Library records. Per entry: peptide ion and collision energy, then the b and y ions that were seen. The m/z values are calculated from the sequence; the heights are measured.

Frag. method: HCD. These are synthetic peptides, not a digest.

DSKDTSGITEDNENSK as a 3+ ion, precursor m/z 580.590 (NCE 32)
#1 706.300, 100 (y6)
#2 691.289, 75 (b7)
#3 936.391, 75 (y8)
#4 835.343, 61 (y7)
#5 804.373, 34 (b8)
#6 591.273, 33 (y5)
#7 468.699, 28 (y8²⁺)
#8 453.214, 26 (b9²⁺)
#9 348.188, 22 (y3)
#10 575.249, 13 (b11²⁺)
#11 477.230, 12 (y4)
#12 234.145, 11 (y2)
#13 446.188, 10 (b4)
#14 331.161, 8 (b3)
#15 547.236, 7 (b5)
#16 634.268, 6 (b6)
#17 147.113, 6 (y1)
#18 769.352, 5 (y14²⁺)
#19 905.421, 4 (b9)
#20 203.066, 4 (b2)
#21 418.175, 3 (y7²⁺)
#22 696.792, 2 (b13²⁺)
#23 402.690, 2 (b8²⁺)
#24 353.654, 1 (y6²⁺)
#25 296.140, 1 (y5²⁺)
#26 525.241, 1 (y9²⁺)
#27 1149.491, 1 (b11)
#28 517.735, 1 (b10²⁺)
#29 239.119, 1 (y4²⁺)

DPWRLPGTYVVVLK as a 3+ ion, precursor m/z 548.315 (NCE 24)
#1 715.930, 100 (y12²⁺)
#2 557.402, 34 (y5)
#3 488.297, 29 (y9²⁺)
#4 720.465, 29 (y6)
#5 622.890, 28 (y11²⁺)
#6 458.334, 27 (y4)
#7 668.352, 27 (b5)
#8 462.240, 19 (b8²⁺)
#9 555.267, 19 (b4)
#10 975.587, 18 (y9)
#11 878.535, 15 (y8)
#12 213.087, 13 (b2)
#13 360.736, 13 (y6²⁺)
#14 278.137, 13 (b4²⁺)
#15 334.679, 11 (b5²⁺)
#16 147.113, 11 (y1)
#17 260.197, 10 (y2)
#18 411.716, 10 (b7²⁺)
#19 543.772, 9 (b9²⁺)
#20 923.473, 9 (b8)
#21 821.513, 9 (y7)
#22 593.306, 9 (b10²⁺)
#23 359.265, 8 (y3)
#24 383.206, 4 (b6²⁺)
#25 764.456, 4 (y13²⁺)
#26 1086.537, 4 (b9)
#27 692.375, 4 (b12²⁺)
#28 822.426, 3 (b7)
#29 642.840, 3 (b11²⁺)
#30 544.839, 3 (y10²⁺)
#31 279.205, 3 (y5²⁺)

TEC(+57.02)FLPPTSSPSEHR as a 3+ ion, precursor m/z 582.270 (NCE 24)
#1 547.765, 100 (y10²⁺)
#2 231.098, 20 (b2)
#3 757.856, 17 (y13²⁺)
#4 625.305, 15 (y5)
#5 604.307, 11 (y11²⁺)
#6 1094.522, 10 (y10)
#7 651.281, 8 (b5)
#8 391.128, 7 (b3)
#9 997.470, 7 (y9)
#10 313.156, 6 (y5²⁺)
#11 799.369, 6 (y7)
#12 538.197, 5 (b4)
#13 499.239, 4 (y9²⁺)
#14 677.841, 4 (y12²⁺)
#15 712.337, 3 (y6)
#16 312.178, 3 (y2)
#17 900.417, 3 (y8)
#18 356.672, 2 (y6²⁺)
#19 528.253, 2 (y4)
#20 400.188, 2 (y7²⁺)
#21 175.119, 2 (y1)
#22 748.333, 1 (b6)
#23 450.712, 1 (y8²⁺)
#24 1033.466, 1 (b9)
#25 822.378, 1 (y14²⁺)

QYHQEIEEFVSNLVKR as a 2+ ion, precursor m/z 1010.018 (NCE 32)
#1 864.457, 100 (y14²⁺)
#2 1220.663, 49 (y10)
#3 429.188, 35 (b3)
#4 1462.790, 29 (y12)
#5 1333.747, 29 (y11)
#6 1091.621, 27 (y9)
#7 716.441, 26 (y6)
#8 962.578, 22 (y8)
#9 175.119, 20 (y1)
#10 815.510, 20 (y7)
#11 686.289, 15 (b5)
#12 1590.849, 15 (y13)
#13 799.373, 12 (b6)
#14 795.928, 11 (y13²⁺)
#15 928.416, 10 (b7)
#16 557.247, 10 (b4)
#17 945.989, 5 (y15²⁺)
#18 303.214, 5 (y2)
#19 629.409, 4 (y5)
#20 1204.527, 4 (b9)
#21 402.282, 3 (y3)

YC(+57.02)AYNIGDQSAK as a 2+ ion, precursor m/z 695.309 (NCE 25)
#1 1066.516, 100 (y10)
#2 605.289, 67 (y6)
#3 324.101, 61 (b2)
#4 995.479, 47 (y9)
#5 832.416, 41 (y8)
#6 395.138, 38 (b3)
#7 718.373, 21 (y7)
#8 613.777, 20 (y11²⁺)
#9 785.329, 12 (b6)
#10 558.202, 8 (b4)
#11 672.245, 8 (b5)
#12 433.241, 7 (y4)
#13 548.267, 5 (y5)
#14 1226.547, 5 (y11)
#15 305.182, 5 (y3)
#16 147.113, 4 (y1)
#17 218.150, 3 (y2)
#18 1243.505, 2 (b11)
#19 957.377, 1 (b8)
#20 842.350, 1 (b7)

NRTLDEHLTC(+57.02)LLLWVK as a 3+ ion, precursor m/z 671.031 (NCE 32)
#1 147.113, 100 (y1)
#2 733.875, 81 (b12²⁺)
#3 433.709, 79 (b7²⁺)
#4 677.333, 75 (b11²⁺)
#5 729.353, 61 (b6)
#6 790.417, 49 (b13²⁺)
#7 600.310, 47 (b5)
#8 1032.591, 45 (y8)
#9 866.411, 30 (b7)
#10 620.791, 28 (b10²⁺)
#11 246.181, 25 (y2)
#12 432.261, 24 (y3)
#13 931.543, 22 (y7)
#14 490.251, 22 (b8²⁺)
#15 545.345, 19 (y4)
#16 979.496, 15 (b8)
#17 1145.675, 14 (y9)
#18 820.447, 12 (y13²⁺)
#19 932.991, 10 (b15²⁺)

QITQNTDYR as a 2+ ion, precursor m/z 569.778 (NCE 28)
#1 897.406, 100 (y7)
#2 338.182, 73 (y2)
#3 668.300, 46 (y5)
#4 796.358, 27 (y6)
#5 554.257, 18 (y4)
#6 449.207, 17 (y7²⁺)
#7 242.150, 16 (b2)
#8 453.209, 7 (y3)
#9 343.198, 7 (b3)
#10 175.119, 6 (y1)
#11 1010.490, 5 (y8)
#12 398.683, 5 (y6²⁺)
#13 801.374, 2 (b7)
#14 505.749, 1 (y8²⁺)

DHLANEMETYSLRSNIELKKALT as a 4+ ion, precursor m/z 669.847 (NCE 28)
#1 120.066, 100 (y1)
#2 680.300, 89 (b6)
#3 253.093, 87 (b2)
#4 868.999, 68 (y15²⁺)
#5 818.475, 62 (y14²⁺)
#6 736.943, 58 (y13²⁺)
#7 366.177, 47 (b3)
#8 933.520, 45 (y16²⁺)
#9 815.413, 26 (b21³⁺)
#10 579.668, 26 (y15³⁺)
#11 853.107, 24 (b22³⁺)
#12 551.257, 21 (b5)
#13 666.363, 20 (y17³⁺)
#14 771.070, 20 (y20³⁺)
#15 437.214, 18 (b4)
#16 940.383, 18 (b8)
#17 337.234, 17 (y6²⁺)
#18 808.765, 16 (y21³⁺)
#19 999.040, 15 (y17²⁺)
#20 693.427, 14 (y12²⁺)
#21 340.654, 13 (b6²⁺)
#22 622.683, 12 (y16³⁺)
#23 673.461, 12 (y6)
#24 747.391, 12 (y19³⁺)
#25 545.986, 9 (y14³⁺)
#26 432.282, 9 (y4)
#27 560.377, 9 (y5)
#28 470.695, 9 (b8²⁺)
#29 233.150, 7 (y2)

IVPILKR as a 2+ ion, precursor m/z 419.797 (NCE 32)
#1 626.435, 100 (y5)
#2 313.721, 82 (y5²⁺)
#3 416.298, 42 (y3)
#4 529.382, 25 (y4)
#5 175.119, 17 (y1)
#6 213.160, 10 (b2)
#7 303.214, 4 (y2)
#8 265.195, 2 (y4²⁺)
#9 363.255, 2 (y6²⁺)
#10 725.503, 2 (y6)
#11 310.213, 1 (b3)

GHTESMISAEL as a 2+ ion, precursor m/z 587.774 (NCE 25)
#1 756.334, 100 (b7)
#2 914.404, 72 (b9)
#3 1043.446, 59 (b10)
#4 132.102, 53 (y1)
#5 843.367, 51 (b8)
#6 643.250, 41 (b6)
#7 261.145, 37 (y2)
#8 332.182, 19 (y3)
#9 422.187, 17 (b8²⁺)
#10 419.214, 16 (y4)
#11 457.705, 8 (b9²⁺)
#12 195.088, 5 (b2)

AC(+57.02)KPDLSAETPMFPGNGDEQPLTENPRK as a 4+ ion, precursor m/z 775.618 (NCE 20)
#1 776.702, 100 (y21³⁺)
#2 826.405, 89 (y15²⁺)
#3 676.327, 45 (y18³⁺)
#4 1013.986, 35 (y18²⁺)
#5 772.366, 23 (b7)
#6 551.273, 19 (y15³⁺)
#7 1073.493, 15 (b10)
#8 899.940, 14 (y16²⁺)
#9 537.250, 12 (b10²⁺)
#10 600.295, 11 (y16³⁺)
#11 710.009, 10 (y19³⁺)
#12 724.831, 10 (b13²⁺)
#13 972.445, 9 (b9)
#14 486.726, 8 (b9²⁺)
#15 651.297, 5 (b12²⁺)
#16 965.460, 5 (y17²⁺)
#17 685.334, 5 (b6)
#18 1064.510, 4 (y19²⁺)
#19 773.357, 4 (b14²⁺)
#20 777.879, 4 (y14²⁺)
#21 843.403, 4 (b8)
#22 843.408, 4 (y23³⁺)
#23 692.347, 3 (y12²⁺)
#24 749.368, 3 (y13²⁺)
#25 232.075, 3 (b2)
#26 585.777, 3 (b11²⁺)
#27 360.170, 2 (b3)
#28 422.205, 2 (b8²⁺)
#29 147.113, 2 (y1)
#30 1301.586, 2 (b12)

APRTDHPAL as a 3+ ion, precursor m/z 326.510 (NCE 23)
#1 453.743, 100 (y8²⁺)
#2 388.196, 58 (b7²⁺)
#3 678.332, 34 (b6)
#4 339.670, 33 (b6²⁺)
#5 300.192, 28 (y3)
#6 423.714, 23 (b8²⁺)
#7 169.097, 14 (b2)
#8 132.102, 13 (y1)
#9 541.273, 7 (b5)
#10 405.217, 4 (y7²⁺)
#11 203.139, 3 (y2)
#12 775.385, 1 (b7)
#13 271.140, 1 (b5²⁺)